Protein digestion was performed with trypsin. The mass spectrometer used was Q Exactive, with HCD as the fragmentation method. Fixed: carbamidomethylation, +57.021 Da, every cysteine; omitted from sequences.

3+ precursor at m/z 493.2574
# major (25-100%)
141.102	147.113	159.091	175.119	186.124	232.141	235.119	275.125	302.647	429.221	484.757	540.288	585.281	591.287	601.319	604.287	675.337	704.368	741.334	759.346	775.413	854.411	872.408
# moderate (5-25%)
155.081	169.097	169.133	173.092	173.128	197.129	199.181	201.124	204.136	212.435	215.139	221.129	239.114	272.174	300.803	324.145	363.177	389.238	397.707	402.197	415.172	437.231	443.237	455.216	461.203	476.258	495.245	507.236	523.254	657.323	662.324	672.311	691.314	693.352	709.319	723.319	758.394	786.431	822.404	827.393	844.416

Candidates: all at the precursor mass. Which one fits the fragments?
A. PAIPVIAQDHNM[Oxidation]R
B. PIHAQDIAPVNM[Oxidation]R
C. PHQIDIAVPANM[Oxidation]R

C, namely PHQIDIAVPANM[Oxidation]R. b and y ions that find a matching peak: 2 for A, 3 for B and 10 for C.

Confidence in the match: 0.99
Peak labels: 175.119 (y1) | 235.119 (b2) | 302.647 (y5++) | 363.177 (b3) | 443.237 (y4-CH4SO) | 476.258 (b4) | 507.236 (y4) | 540.288 (y5-CH4SO) | 591.287 (b5) | 604.287 (y5) | 704.368 (b6) | 775.413 (b7)